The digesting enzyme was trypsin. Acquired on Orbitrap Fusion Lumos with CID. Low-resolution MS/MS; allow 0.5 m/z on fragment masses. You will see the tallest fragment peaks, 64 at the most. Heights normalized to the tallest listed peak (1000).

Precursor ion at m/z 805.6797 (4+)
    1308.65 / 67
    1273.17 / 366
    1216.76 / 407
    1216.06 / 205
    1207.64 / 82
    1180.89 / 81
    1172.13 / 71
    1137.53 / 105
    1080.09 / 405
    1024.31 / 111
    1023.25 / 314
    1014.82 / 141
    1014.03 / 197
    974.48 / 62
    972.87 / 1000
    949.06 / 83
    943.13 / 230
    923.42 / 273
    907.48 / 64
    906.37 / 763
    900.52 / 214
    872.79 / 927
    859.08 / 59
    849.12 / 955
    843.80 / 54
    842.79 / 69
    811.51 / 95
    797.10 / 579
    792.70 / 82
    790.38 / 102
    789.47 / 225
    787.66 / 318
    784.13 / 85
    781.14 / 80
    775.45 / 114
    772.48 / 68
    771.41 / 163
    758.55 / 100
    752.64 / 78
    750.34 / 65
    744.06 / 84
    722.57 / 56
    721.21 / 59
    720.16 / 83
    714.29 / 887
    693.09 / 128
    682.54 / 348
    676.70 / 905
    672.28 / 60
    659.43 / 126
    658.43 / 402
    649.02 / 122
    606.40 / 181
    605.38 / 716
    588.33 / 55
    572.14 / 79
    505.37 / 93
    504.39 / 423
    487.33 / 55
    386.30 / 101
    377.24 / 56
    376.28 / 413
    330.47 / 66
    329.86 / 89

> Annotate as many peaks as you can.
* 376.28 = y_1+
* 504.39 = y_2+
* 789.47 = y_5+
* 752.64 = y_12++
* 872.79 = y_22+++
* 775.45 = b_5+
* 572.14 = b_8++
* 923.42 = b_14++
* 972.87 = b_15++
* 1023.25 = b_16++
* 1137.53 = b_18++
* 1180.89 = b_19++
* 1216.06 = b_20++
* 487.33 = y_2-NH3+
* 658.43 = y_4-H2O+
* 1014.03 = b_16-H2O++
* 605.38 = y_3+ or b_3+
* 744.06 = b_11++ or y_12-NH3++
* 505.37 = y_2+ isotope
* 790.38 = y_5+ isotope

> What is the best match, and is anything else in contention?
1. [TMT6plex]-FDLGLPNRDQTDDQVTIDSALATQK[TMT6plex], 99%